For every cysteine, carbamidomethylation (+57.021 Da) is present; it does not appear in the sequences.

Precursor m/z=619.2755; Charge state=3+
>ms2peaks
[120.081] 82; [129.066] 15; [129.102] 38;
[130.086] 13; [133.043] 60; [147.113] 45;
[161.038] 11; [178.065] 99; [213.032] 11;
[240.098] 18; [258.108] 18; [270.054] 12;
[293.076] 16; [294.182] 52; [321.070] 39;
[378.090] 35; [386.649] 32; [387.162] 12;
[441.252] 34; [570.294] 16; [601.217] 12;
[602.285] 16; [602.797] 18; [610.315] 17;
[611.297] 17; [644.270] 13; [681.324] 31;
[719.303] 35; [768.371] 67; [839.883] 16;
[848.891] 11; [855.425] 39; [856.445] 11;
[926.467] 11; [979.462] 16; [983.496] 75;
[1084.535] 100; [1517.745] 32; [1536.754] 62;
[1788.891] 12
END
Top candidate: CCGVSAHTGAGLDEFFK
Confidence: 0.99
Mass error: +1.0 ppm | Bonds covered: 11 of 16 | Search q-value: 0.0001 | Measured neutral mass: 1854.805 Da
Peak assignments:
F immonium 120.081
GA internal 129.066
y1-H2O 129.102
y1-NH3 130.086
a1 133.043
y1 147.113
a2 293.076
y2 294.182
b2 321.070
b3 378.090
b7++ 386.649
y3 441.252
y4 570.294
y11-H2O++ 602.285
y11-NH3++ 602.797
y11++ 611.297
y13-H2O++ 681.324
y15++ 768.371
y16-NH3++ 839.883
y7 855.425
y8 926.467
y9 983.496
y10 1084.535
y15-H2O 1517.745

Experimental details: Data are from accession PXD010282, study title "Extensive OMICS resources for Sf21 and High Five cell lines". Species in the dataset: Spodoptera frugiperda and Trichoplusia ni. Digestion protease: trypsin. Where isotope peaks gave a fragment's charge, it was converted to its singly charged m/z.